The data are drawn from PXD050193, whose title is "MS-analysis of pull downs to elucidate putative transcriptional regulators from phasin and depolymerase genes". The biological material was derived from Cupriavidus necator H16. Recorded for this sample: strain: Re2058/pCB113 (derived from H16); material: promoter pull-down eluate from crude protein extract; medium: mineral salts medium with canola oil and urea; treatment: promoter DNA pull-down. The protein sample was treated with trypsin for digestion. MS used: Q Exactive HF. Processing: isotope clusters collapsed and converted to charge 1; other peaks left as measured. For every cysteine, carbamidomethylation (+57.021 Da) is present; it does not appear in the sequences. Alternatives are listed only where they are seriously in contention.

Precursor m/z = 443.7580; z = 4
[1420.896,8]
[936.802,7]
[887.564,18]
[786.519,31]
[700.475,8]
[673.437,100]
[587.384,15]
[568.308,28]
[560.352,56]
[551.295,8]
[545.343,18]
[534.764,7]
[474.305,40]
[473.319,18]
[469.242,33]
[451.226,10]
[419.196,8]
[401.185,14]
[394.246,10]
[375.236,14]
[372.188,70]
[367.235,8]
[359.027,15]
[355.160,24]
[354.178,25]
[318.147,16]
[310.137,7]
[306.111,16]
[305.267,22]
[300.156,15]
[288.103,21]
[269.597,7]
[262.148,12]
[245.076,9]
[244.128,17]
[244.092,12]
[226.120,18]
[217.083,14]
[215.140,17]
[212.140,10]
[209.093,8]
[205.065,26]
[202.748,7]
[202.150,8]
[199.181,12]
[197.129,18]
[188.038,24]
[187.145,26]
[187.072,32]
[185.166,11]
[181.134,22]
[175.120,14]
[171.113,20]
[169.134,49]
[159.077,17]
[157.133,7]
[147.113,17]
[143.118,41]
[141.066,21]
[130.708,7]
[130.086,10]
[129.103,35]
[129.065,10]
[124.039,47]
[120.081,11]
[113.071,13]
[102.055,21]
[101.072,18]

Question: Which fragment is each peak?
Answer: 147.113 is y1, 473.319 is y4, 560.352 is y5, 673.437 is y6, 786.519 is y7, 887.564 is y8, 244.128 is b2, 372.188 is b3, 469.242 is b4, 568.308 is b5, 129.103 is y1-H2O, 130.086 is y1-NH3, 226.120 is b2-H2O, 354.178 is b3-H2O, 355.160 is b3-NH3, 451.226 is b4-H2O, 288.103 is internal-GM[+15.9949]T-H2O, 306.111 is internal-GM[+15.9949]T, 318.147 is internal-IGM[+15.9949], 367.235 is internal-PVIG, 419.196 is internal-IGM[+15.9949]T, 101.072 is imm Q

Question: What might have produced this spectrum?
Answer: KDQPVIGM[+15.9949]TILSGLRK (99%)

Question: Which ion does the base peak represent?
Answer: m/z 673.437 = y6; the last 6 residues (LSGLRK), charge 1+.